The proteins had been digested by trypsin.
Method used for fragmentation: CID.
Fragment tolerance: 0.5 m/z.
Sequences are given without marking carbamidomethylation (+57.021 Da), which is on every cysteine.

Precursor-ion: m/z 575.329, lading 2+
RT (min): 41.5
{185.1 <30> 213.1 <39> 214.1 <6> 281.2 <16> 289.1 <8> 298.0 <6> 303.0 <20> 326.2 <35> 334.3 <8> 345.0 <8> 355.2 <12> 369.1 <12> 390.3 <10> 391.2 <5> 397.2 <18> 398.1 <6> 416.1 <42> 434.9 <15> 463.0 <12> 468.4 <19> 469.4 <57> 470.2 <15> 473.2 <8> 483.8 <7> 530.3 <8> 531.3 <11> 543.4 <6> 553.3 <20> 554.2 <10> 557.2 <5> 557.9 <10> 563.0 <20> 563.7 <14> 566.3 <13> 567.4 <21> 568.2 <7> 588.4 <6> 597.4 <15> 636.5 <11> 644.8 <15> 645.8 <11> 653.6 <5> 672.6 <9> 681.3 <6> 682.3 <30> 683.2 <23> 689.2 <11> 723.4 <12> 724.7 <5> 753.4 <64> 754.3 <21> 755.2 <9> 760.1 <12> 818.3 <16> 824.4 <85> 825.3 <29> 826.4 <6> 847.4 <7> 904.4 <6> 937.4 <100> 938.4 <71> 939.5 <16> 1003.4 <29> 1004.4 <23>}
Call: VLIAAEYSGVK
Confidence in the match: 99%
Next best: none close
Modified residues: none; Formula: C53H88N12O16; Backbone bonds with an ion: 9 of 10; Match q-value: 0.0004; Neutral mass: 1148.643 Da; Residues whose order the peaks leave open: V1-L2
Fragment ions: 185.1 a2, 213.1 b2, 303.0 y3, 326.2 b3, 369.1 a4, 390.3 y4, 397.2 b4, 398.1 b4 iso1, 468.4 b5, 469.4 y9^2+, 553.3 y5, 566.3 precursor-H2O^2+, 597.4 b6, 682.3 y6, 753.4 y7, 754.3 y7 iso1, 824.4 y8, 825.3 y8 iso1, 847.4 b8, 904.4 b9, 937.4 y9, 938.4 y9 iso1, 1003.4 b10, 1004.4 b10 iso1